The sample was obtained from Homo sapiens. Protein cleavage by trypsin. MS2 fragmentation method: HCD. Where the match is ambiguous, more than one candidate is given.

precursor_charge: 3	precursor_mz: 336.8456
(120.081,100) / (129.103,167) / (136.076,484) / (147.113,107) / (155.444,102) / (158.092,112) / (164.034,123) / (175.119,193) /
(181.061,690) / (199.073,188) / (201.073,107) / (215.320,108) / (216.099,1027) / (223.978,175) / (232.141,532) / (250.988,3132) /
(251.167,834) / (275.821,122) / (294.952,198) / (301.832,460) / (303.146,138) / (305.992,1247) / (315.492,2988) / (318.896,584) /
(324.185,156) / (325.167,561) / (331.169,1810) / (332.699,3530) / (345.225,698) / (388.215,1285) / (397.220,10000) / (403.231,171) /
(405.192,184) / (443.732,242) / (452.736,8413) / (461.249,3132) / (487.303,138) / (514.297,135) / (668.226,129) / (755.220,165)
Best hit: SQEYRIGR (very high, 99%)
Modified residues: none | Chemical formula: C42H69N15O14 | Monoisotopic mass: 1007.5148 Da | Error: +0.1 ppm | Share of listed intensity explained: 73% | Cleavages seen: 7 of 7 | Protein's organism: Homo sapiens | Observed mass: 1007.515 Da | Residues the ladder does not order: none
Interpreted peaks:
mz,ion
136.076,imm(Y)
158.092,y1-NH3
175.119,y1
199.073,b2-NH3
216.099,b2
232.141,y2
251.167,y4++
324.185,y5-NH3++
331.169,precursor-NH3+++
332.699,y5++
345.225,y3
388.215,y6-H2O++
397.220,y6++
452.736,y7-NH3++
461.249,y7++